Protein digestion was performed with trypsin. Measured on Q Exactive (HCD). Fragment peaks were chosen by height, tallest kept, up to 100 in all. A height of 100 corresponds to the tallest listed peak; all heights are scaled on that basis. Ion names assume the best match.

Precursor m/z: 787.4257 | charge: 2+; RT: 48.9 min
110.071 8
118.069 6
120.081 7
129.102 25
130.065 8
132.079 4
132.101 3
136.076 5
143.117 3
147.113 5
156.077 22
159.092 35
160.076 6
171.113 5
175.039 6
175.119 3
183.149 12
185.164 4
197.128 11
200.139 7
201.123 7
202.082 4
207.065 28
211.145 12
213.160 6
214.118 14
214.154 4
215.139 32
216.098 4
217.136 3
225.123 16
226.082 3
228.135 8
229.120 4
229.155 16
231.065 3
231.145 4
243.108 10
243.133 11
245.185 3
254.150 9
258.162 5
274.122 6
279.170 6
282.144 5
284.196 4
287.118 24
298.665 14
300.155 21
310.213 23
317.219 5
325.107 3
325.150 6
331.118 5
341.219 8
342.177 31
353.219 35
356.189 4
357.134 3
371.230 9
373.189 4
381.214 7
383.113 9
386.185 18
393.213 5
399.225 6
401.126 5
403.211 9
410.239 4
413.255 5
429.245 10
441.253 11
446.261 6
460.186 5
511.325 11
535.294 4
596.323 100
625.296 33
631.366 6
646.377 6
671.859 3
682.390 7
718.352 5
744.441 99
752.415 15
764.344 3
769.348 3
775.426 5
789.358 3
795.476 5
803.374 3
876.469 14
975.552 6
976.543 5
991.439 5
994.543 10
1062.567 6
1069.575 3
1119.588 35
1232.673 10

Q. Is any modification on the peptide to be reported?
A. No, none to report.

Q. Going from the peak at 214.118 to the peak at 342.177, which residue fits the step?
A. Delta = 128.059; match: glutamine (Q) (residue mass 128.059).

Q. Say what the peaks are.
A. {"y1+": 147.11, "y3+": 317.22, "y4+": 446.26, "y6+": 646.38, "y7+": 775.43, "y8+": 876.47, "y10+": 1062.57, "y11+": 1119.59, "y12+": 1232.67, "b2+": 214.12, "b3+": 342.18, "y1-H2O+": 129.10, "y2-NH3+": 229.16, "y13-H2O++": 671.86, "b3-NH3+": 325.15}

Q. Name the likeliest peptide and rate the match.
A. VNQIGSVTESIEAVK
ID confidence: near certain, 99%

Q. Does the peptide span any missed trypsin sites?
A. No.